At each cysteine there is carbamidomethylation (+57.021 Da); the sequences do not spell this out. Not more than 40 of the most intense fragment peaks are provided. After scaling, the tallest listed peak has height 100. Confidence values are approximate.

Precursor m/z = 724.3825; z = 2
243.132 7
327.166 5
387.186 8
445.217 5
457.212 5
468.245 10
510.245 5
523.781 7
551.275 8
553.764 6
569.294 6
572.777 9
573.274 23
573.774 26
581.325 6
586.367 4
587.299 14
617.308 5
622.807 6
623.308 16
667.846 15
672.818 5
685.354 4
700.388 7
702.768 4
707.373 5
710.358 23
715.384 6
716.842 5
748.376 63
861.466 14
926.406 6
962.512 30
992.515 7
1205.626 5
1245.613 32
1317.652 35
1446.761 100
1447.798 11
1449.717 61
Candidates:
1) IEGSVTLGENTTVK | fairly confident, 90%
Share of listed intensity explained: 36%
Bonds covered: 6 of 13
Precursor neutral mass: 1446.750 Da
Specificity: one end was not made by the enzyme
Residues whose order the peaks leave open: G3-S4, G8-K14
Marked peaks: y7 at 748.376 | y13-NH3 at 1317.652 | y9 at 962.512 | y13++ at 667.846 | y8 at 861.466 | b6 at 587.299 | b5-H2O at 468.245 | b4 at 387.186 | b2 at 243.132 | b7 at 700.388 | precursor-H2O++ at 715.384 | b6-H2O at 569.294 | y12 at 1205.626

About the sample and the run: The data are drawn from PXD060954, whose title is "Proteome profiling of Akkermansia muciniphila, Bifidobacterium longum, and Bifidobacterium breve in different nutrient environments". Sample origin: Akkermansia muciniphila ATCC BAA-835. Experimental condition: strain: ATCC BAA-835; treatment: monoculture; medium: BHI base medium; material: cell pellet; time: 24 h. Proteolysis: trypsin. The spectra were recorded on timsTOF Pro.